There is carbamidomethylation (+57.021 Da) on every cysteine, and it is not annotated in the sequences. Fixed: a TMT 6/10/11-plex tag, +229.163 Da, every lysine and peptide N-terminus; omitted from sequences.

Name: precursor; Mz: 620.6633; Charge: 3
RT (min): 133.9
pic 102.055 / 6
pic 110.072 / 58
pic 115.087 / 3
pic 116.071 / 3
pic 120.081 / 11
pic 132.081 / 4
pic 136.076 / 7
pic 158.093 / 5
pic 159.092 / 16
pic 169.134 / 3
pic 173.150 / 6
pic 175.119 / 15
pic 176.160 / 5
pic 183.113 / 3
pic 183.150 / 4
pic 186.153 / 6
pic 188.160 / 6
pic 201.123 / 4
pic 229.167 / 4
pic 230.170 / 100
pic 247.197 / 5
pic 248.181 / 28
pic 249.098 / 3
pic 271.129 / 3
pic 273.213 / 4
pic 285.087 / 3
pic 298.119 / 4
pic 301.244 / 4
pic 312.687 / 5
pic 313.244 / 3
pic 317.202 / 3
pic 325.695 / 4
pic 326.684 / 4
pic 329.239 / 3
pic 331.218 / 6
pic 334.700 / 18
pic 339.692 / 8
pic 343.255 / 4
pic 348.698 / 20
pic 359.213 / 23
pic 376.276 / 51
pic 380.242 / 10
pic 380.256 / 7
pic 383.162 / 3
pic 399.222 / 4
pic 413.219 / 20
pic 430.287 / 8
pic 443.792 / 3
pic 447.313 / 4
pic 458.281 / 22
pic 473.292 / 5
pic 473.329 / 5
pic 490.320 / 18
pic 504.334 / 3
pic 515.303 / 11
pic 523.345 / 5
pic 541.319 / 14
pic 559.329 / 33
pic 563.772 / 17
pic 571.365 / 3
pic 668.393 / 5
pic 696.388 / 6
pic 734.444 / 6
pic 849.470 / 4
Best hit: EVTHEWDLMNK
ID confidence: 99%
Modified residues: only the fixed ones; Elemental formula: C77[13C]8H132N18[15N]2O24S; Calculated mass: 1858.9653 Da; Explained intensity: 65%; Bond coverage: 9 of 10; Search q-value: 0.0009; Observed mass: 1858.968 Da; Residues whose order the peaks leave open: L8-M9
Assigned peaks:
376.276,y(1)
490.320,y(2)
734.444,y(4)
849.470,y(5)
359.213,b(1)
458.281,b(2)
559.329,b(3)
696.388,b(4)
348.698,b(4)++
413.219,b(5)++
563.772,b(7)++
473.292,y(2)-NH3
541.319,b(3)-H2O
339.692,b(4)-H2O++
331.218,a(1)
430.287,a(2)
668.393,a(4)
183.113,internal VT-H2O
201.123,internal VT
102.055,immonium E
110.072,immonium H
159.092,immonium W
230.170,intact tag

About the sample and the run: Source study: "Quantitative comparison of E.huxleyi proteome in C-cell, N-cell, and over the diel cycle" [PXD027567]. The sample was prepared from Emiliania huxleyi. The peptides result from digestion with trypsin. Peptides were fragmented with HCD and the spectra were recorded on Q Exactive HF.